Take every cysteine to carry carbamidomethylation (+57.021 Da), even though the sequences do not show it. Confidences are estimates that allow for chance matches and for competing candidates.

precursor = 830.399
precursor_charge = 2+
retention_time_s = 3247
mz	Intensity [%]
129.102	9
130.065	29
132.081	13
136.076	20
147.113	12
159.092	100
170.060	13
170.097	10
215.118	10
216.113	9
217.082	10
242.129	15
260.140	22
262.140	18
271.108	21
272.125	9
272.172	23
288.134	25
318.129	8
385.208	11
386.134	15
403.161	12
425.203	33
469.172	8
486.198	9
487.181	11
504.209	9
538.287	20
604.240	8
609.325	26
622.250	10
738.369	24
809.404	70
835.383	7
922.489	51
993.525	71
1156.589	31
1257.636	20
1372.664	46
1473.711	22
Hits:
1. WTDTYAIAEALYDK - 99%
Chemical formula: C77H110N16O25
Calculated monoisotopic mass: 1658.7828 Da
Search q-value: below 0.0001
From protein: Fe-S assembly protein IscX (H16_A1165, Q0KCG5)
Location: 3-16
Protein's organism: Cupriavidus necator
Observed mass: 1658.783 Da
Order not fixed by the main ion series: none
Peak assignments: 147.113 = y1 | 262.140 = y2 | 425.203 = y3 | 538.287 = y4 | 609.325 = y5 | 738.369 = y6 | 809.404 = y7 | 922.489 = y8 | 993.525 = y9 | 1156.589 = y10 | 1257.636 = y11 | 1372.664 = y12 | 1473.711 = y13 | 288.134 = b2 | 403.161 = b3 | 504.209 = b4 | 129.102 = y1-H2O | 486.198 = b4-H2O | 260.140 = a2 | 217.082 = int TD | 272.125 = int AEA | 318.129 = int TDT | 385.208 = int AIAE | 136.076 = imm. Y | 159.092 = imm. W

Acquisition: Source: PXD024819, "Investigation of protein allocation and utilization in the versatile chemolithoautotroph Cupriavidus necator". Sampled organism(s): Cupriavidus necator H16. Recorded for this sample: strain: H16 (DSM 428); genome: GCA_000009285.2; material: whole cells; setting: chemostat steady state; medium: minimal medium, ammonium limitation (fructose carbon source); dilution rate: 0.25 per hour. Proteins were digested with trypsin. MS/MS on Q Exactive HF, fragmentation by HCD.